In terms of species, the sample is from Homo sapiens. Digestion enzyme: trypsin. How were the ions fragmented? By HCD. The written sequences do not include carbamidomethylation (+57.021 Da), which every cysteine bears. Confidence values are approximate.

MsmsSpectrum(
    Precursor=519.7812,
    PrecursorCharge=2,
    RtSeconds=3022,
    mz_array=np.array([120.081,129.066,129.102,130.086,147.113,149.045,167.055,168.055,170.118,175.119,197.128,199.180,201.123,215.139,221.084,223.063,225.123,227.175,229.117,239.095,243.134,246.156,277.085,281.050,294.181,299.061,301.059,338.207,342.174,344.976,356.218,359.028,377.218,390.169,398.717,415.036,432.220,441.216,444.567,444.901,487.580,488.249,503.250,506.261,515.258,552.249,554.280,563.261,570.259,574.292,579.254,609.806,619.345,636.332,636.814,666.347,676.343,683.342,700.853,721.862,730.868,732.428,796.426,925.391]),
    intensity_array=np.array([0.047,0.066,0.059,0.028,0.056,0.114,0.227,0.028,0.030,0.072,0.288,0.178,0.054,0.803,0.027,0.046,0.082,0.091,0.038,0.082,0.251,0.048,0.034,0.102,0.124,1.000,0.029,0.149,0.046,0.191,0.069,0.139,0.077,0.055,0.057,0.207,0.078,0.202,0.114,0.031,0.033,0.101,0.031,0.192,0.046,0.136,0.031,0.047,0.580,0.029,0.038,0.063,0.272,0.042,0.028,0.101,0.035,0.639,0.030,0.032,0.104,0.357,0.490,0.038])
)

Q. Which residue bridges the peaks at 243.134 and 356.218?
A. The two peaks differ by 113.084; this matches leucine or isoleucine (L/I), residue mass 113.084.

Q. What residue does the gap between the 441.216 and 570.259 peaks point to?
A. Delta = 129.043; match: glutamate (E) (residue mass 129.043).

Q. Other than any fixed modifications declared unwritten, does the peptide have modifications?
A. Yes (oxidation on M6).

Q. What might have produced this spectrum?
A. {"EILLEM[+15.9949]FK": "99%"}

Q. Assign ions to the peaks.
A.
- 120.08: imm F
- 129.10: y1-H2O
- 130.09: y1-NH3
- 147.11: y1
- 199.18: int IL-CO
- 215.14: a2
- 225.12: b2-H2O
- 227.18: int IL
- 243.13: b2
- 277.09: int EM[+15.9949]
- 294.18: y2
- 338.21: b3-H2O
- 342.17: y5 2+
- 356.22: b3
- 377.22: y3-CH4SO
- 390.17: int LEM[+15.9949]
- 398.72: y6 2+
- 441.22: y3
- 503.25: int LLEM[+15.9949]
- 506.26: y4-CH4SO
- 552.25: y4-H2O
- 570.26: y4
- 619.35: y5-CH4SO
- 683.34: y5
- 732.43: y6-CH4SO
- 796.43: y6